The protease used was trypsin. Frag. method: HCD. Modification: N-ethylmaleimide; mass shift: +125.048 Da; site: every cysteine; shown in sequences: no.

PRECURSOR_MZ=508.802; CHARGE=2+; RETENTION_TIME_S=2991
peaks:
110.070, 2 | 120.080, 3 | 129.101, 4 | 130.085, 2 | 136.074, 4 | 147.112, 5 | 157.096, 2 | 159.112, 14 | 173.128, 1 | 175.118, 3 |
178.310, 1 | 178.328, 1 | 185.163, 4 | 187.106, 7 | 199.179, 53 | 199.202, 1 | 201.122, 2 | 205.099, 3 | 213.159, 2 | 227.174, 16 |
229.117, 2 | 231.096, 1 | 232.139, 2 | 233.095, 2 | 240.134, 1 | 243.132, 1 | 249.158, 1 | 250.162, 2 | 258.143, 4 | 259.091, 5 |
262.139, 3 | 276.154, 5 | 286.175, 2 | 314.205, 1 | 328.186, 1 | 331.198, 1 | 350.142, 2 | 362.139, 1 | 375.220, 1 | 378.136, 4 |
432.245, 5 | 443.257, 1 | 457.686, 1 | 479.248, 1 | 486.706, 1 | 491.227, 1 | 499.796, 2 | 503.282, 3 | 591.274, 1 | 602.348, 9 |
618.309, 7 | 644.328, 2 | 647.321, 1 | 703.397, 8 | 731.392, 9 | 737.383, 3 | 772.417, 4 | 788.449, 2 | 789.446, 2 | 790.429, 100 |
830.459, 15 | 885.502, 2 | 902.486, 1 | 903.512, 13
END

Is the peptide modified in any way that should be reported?
No, there is none to report.

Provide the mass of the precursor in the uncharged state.
Taking the proton mass 1.00728 off the m/z and then multiplying by 2 gives 1015.589 Da.

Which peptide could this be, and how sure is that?
IISTGLGLDK (confident, 99%)

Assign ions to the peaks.
| m/z | ion |
|---|---|
| 129.101 | y1-18 |
| 130.085 | y1-17 |
| 147.112 | y1 |
| 173.128 | internal IS-28 |
| 199.179 | a2 |
| 201.122 | internal IS |
| 227.174 | b2 |
| 229.117 | internal LD |
| 262.139 | y2 |
| 314.205 | b3 |
| 375.220 | y3 |
| 432.245 | y4 |
| 443.257 | y9-18^2 |
| 499.796 | precursor-18^2 |
| 602.348 | y6 |
| 703.397 | y7 |
| 772.417 | y8-18 |
| 790.429 | y8 |
| 885.502 | y9-18 |
| 903.512 | y9 |